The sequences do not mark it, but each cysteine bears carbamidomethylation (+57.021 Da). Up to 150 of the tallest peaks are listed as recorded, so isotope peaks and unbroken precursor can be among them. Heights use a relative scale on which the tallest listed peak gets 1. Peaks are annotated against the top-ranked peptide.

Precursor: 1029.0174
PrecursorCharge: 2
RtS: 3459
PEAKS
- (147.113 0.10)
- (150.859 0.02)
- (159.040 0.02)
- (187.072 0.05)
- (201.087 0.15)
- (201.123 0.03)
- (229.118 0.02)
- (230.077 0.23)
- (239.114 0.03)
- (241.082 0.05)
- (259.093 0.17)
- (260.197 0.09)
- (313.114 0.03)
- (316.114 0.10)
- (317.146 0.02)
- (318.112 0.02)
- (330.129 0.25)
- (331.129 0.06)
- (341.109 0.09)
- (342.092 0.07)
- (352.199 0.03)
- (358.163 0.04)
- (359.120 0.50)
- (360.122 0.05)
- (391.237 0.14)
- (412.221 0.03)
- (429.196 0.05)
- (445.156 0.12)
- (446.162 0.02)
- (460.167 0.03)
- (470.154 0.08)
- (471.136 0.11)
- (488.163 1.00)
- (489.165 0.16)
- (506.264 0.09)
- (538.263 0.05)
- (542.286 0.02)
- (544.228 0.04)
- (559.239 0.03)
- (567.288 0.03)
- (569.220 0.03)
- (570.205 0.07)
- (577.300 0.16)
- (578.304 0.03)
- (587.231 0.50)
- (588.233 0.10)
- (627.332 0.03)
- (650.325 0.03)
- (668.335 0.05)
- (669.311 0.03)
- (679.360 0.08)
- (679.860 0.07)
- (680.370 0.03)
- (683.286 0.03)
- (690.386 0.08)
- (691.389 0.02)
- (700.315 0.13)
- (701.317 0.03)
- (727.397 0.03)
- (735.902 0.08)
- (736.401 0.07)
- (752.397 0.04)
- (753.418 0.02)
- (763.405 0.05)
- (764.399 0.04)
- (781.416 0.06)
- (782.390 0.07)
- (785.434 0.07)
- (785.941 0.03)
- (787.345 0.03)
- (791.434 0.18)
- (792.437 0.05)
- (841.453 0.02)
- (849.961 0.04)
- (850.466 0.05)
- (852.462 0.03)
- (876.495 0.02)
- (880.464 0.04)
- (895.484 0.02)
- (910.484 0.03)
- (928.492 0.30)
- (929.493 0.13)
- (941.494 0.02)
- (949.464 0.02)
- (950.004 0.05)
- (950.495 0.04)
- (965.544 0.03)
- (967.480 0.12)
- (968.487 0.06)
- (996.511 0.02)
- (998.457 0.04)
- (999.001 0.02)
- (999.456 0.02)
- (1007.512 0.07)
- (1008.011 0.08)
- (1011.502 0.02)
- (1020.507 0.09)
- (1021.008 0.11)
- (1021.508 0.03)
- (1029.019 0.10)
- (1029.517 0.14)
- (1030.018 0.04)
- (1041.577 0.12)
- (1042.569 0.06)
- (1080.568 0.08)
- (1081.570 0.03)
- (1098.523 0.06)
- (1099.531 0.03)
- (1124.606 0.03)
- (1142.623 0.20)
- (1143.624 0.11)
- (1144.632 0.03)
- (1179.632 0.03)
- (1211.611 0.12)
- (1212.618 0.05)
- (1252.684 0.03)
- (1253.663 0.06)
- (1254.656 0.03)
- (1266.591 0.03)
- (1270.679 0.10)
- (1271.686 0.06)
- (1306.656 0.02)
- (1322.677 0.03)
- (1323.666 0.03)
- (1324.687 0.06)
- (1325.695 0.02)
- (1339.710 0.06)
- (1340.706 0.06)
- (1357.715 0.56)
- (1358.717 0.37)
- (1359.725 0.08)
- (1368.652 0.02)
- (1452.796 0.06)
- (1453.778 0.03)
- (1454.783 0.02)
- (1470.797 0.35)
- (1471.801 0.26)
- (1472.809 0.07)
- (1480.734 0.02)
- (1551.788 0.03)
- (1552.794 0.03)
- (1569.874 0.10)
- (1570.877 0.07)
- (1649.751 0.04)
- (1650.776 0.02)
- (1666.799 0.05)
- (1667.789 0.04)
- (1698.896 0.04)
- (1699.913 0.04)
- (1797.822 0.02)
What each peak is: 147.113 (y1) | 260.197 (y2) | 391.237 (y3) | 506.264 (y4) | 577.300 (y5) | 690.386 (y6) | 791.434 (y7) | 928.492 (y8) | 1041.577 (y9) | 1142.623 (y10) | 1270.679 (y11) | 1357.715 (y12) | 679.360 (y12++) | 1470.797 (y13) | 735.902 (y13++) | 1569.874 (y14) | 785.434 (y14++) | 1698.896 (y15) | 849.961 (y15++) | 950.004 (y17++) | 159.040 (b1) | 230.077 (b2) | 359.120 (b3) | 488.163 (b4) | 587.231 (b5) | 700.315 (b6) | 787.345 (b7) | 1266.591 (b11) | 1480.734 (b13) | 1666.799 (b15) | 1797.822 (b16) | 910.484 (y8-H2O) | 1124.606 (y10-H2O) | 1253.663 (y11-NH3) | 627.332 (y11-NH3++) | 1339.710 (y12-H2O) | 1452.796 (y13-H2O) | 1453.778 (y13-NH3) | 727.397 (y13-NH3++) | 841.453 (y15-NH3++) | 341.109 (b3-H2O) | 470.154 (b4-H2O) | 569.220 (b5-H2O) | 1649.751 (b15-NH3) | 460.167 (a4) | 559.239 (a5) | 1020.507 (precursor-NH3++) | 1029.019 (precursor++) | 187.072 (internal-AD) | 201.087 (internal-AE) | 201.123 (internal-IS) | 229.118 (internal-EV) | 239.114 (internal-HT) | 241.082 (internal-EE-H2O) | 259.093 (internal-EE) | 317.146 (internal-SQT) | 318.112 (internal-ADM) | 330.129 (internal-AEE) | 352.199 (internal-TIH) | 358.163 (internal-EEV) | 429.196 (internal-AEEV) | 360.122 (b3 M+1) | 489.165 (b4 M+1) | 578.304 (y5 M+1) | 588.233 (b5 M+1) | 679.860 (y12++ M+1) | 691.389 (y6 M+1) | 701.317 (b6 M+1) | 736.401 (y13++ M+1) | 785.941 (y14++ M+1) | 792.437 (y7 M+1) | 850.466 (y15++ M+1) | 929.493 (y8 M+1) | 1021.008 (precursor-NH3++ M+1) | 1021.508 (precursor-NH3++ M+2) | 1029.517 (precursor++ M+1) | 1030.018 (precursor++ M+2) | 1143.624 (y10 M+1) | 1144.632 (y10 M+2) | 1254.656 (y11-NH3 M+1) | 1271.686 (y11 M+1) | 1340.706 (y12-H2O M+1) | 1358.717 (y12 M+1) | 1359.725 (y12 M+2) | 1454.783 (y13-NH3 M+1) | 1471.801 (y13 M+1) | 1472.809 (y13 M+2) | 1570.877 (y14 M+1) | 1667.789 (b15 M+1) | 1699.913 (y15 M+1)
Assignment: (+43.01)-DAEEVISQTIHTIADMIK, probability 75%; anything else, probability 25%
Observed mass: 2056.020 Da

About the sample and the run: Sampled organism(s): Sus scrofa domesticus. The digest was prepared with trypsin. Fragment spectra were generated by HCD and measured on Q Exactive HF.